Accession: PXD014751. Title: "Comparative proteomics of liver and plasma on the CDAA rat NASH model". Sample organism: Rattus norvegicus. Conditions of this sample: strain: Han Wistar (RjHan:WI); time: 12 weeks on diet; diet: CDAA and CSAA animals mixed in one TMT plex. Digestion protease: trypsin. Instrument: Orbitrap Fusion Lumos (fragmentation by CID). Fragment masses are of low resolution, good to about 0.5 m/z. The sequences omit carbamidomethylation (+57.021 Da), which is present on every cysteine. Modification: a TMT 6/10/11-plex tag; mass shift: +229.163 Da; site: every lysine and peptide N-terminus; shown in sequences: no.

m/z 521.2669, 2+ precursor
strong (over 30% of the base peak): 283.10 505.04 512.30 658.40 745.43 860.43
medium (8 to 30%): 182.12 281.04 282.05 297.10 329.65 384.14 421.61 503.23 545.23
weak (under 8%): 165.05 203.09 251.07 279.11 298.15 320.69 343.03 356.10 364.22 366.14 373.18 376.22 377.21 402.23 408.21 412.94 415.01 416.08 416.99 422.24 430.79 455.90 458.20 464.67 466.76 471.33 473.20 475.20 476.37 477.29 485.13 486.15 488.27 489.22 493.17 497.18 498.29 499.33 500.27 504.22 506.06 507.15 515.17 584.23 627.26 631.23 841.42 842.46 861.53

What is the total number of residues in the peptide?
The peptide has 7 residues.

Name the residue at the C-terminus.
Tyrosine, Y.

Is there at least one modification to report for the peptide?
No, nothing to report.

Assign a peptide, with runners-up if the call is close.
DISLSDY (0.99)

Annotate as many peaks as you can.
m/z 182.12: y1
m/z 279.11: y2-H2O
m/z 297.10: y2
m/z 366.14: y3-H2O
m/z 384.14: y3
m/z 458.20: b2
m/z 497.18: y4
m/z 512.30: p-H2O++
m/z 545.23: b3
m/z 584.23: y5
m/z 658.40: b4
m/z 745.43: b5
m/z 842.46: b6-H2O
m/z 860.43: b6
m/z 861.53: b6 iso1

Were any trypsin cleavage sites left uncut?
There are none.

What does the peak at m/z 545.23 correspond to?
The ion b3 accounts for m/z 545.23: the first 3 residues (DIS), charge 1+.

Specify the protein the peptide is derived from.
Peroxiredoxin-1 (Prdx1, Q63716), residues 28 to 34 (not unique: other genes encoding it, 1).

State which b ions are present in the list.
b2, b3, b4, b5 and b6.